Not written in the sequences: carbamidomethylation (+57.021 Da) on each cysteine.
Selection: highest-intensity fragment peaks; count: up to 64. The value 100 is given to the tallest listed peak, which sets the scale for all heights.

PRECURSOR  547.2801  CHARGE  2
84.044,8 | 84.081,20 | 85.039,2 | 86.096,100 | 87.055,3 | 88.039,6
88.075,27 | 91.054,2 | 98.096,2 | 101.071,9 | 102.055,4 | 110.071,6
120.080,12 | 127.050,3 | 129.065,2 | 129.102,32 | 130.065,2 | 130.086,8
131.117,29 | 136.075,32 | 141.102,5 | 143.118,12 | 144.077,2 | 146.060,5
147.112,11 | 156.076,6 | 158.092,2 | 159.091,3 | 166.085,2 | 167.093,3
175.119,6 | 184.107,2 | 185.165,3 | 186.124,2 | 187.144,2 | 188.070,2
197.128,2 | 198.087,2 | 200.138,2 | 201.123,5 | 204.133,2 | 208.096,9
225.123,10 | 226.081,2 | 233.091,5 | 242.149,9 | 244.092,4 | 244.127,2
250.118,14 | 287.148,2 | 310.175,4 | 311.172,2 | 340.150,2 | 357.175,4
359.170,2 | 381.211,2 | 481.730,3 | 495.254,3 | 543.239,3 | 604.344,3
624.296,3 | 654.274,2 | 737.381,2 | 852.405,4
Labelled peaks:
147.11,y1
310.18,y2
381.21,y3
495.25,y4
624.30,y5
737.38,y6
852.41,y7
242.15,b2
357.18,b3
129.10,y1-H2O
130.09,y1-NH3
481.73,y8-H2O 2+
225.12,b2-NH3
340.15,b3-NH3
244.09,internal-QD
84.04,imm E-H2O
84.08,imm K-NH3
86.10,imm L/I
87.06,imm N
88.04,imm D
101.07,imm Q
102.06,imm E
136.08,imm Y
Matches: {"LQDIENAYK": "very strong"}
Mods: none
Precursor mass error: +0.5 ppm
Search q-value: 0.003
Measured neutral mass: 1092.546 Da
Stretches of unproven order: L1-Q2

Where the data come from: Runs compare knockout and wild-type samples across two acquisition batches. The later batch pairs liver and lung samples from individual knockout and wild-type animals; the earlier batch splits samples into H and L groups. Conditions of this sample: genotype: wild type. Cleavage enzyme: trypsin. Fragmentation mode: HCD.